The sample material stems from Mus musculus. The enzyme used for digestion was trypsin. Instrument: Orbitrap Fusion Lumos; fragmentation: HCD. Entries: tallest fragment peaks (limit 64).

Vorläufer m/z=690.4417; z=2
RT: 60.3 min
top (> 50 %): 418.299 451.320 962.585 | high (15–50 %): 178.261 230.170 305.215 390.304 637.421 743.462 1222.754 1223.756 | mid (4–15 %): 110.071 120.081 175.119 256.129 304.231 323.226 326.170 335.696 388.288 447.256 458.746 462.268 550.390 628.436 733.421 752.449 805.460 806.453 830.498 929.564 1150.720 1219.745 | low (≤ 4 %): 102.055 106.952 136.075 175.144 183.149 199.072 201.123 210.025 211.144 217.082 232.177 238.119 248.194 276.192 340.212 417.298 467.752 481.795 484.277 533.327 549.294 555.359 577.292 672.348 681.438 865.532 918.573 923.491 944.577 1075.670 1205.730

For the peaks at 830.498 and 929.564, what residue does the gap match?
For a gap of 99.066, the match is valine (V), with residue mass 99.068.

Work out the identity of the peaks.
418.299 b1+, 962.585 y6+, 451.320 y1+, 390.304 a1+, 637.421 y3+, 305.215 whole tag, 743.462 b4+, 550.390 y2+, 752.449 y4+, 628.436 b3+, 929.564 b6+, 830.498 b5+, 326.170 internal-PLD, 865.532 y5+, 183.149 internal-PL-CO, 481.795 y6++, 944.577 y6-H2O+, 681.438 prec-H2O++, 211.144 internal-PL

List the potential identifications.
{"[+304.2071]-LPLDSVK[+304.2071]": "high"}

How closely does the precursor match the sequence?
We calculate m/z 690.4413, so the error is +0.5 ppm.